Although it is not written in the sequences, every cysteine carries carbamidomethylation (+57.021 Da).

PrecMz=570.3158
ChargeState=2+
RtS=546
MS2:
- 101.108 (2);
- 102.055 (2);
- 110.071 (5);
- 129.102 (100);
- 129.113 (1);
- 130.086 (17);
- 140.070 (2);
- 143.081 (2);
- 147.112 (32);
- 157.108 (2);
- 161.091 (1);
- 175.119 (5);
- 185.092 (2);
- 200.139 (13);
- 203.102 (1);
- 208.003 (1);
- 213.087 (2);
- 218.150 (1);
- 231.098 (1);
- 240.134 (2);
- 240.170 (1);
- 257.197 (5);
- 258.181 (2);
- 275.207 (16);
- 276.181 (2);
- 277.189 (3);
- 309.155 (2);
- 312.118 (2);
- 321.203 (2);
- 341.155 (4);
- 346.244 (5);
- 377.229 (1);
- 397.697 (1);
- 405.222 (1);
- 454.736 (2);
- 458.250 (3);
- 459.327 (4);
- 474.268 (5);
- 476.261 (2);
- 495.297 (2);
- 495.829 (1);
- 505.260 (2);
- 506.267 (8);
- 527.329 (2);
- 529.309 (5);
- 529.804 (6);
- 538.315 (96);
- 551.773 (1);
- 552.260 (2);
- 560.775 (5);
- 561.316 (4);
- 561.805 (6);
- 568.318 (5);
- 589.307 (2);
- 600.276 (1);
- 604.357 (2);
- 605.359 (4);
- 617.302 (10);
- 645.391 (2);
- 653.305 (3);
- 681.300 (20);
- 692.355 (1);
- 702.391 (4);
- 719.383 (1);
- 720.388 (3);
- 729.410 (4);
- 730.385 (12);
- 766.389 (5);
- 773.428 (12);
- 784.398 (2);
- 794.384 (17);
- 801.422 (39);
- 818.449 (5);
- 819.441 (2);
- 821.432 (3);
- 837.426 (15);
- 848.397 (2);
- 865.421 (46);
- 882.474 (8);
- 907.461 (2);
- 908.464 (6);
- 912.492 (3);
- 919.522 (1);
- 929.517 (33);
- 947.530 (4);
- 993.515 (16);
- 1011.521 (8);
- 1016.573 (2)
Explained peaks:
  101.108 imm K
  102.055 imm E
  129.102 y_1-H2O
  129.113 a_1
  130.086 y_1-NH3
  147.112 y_1
  257.197 y_2-H2O
  258.181 y_2-NH3
  275.207 y_2
  276.181 a_2
  341.155 b_5++
  346.244 y_3
  377.229 a_3
  397.697 b_6++
  405.222 b_3
  459.327 y_4
  538.315 p-CH4SO++
  552.260 b_4
  561.805 p-NH3++
  617.302 b_5-CH4SO
  653.305 a_5
  681.300 b_5
  730.385 b_6-CH4SO
  766.389 a_6
  794.384 b_6
  801.422 b_7-CH4SO
  818.449 y_7-H2O
  837.426 a_7
  848.397 b_7-NH3
  865.421 b_7
  919.522 y_8-CH4SO
  929.517 b_8-CH4SO
  993.515 b_8
Peptide: RFTM[Oxidation]ELAKK (very high)
Elemental formula: C50H86N14O14S
Mass error: +0.2 ppm
Intensity explained: 75%
Bonds covered: 6 of 8
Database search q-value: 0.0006
Neutral mass: 1138.617 Da
Residues the ladder does not order: R1-T3

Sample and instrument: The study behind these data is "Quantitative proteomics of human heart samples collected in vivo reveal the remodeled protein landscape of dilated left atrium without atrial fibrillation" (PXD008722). This sample is of Homo sapiens origin. The sample: material: right atrium biopsy; clinical group: mitral valve regurgitation; fraction: 11. Proteins were cut into peptides with trypsin. Precursors were fragmented using HCD; instrument: Q Exactive.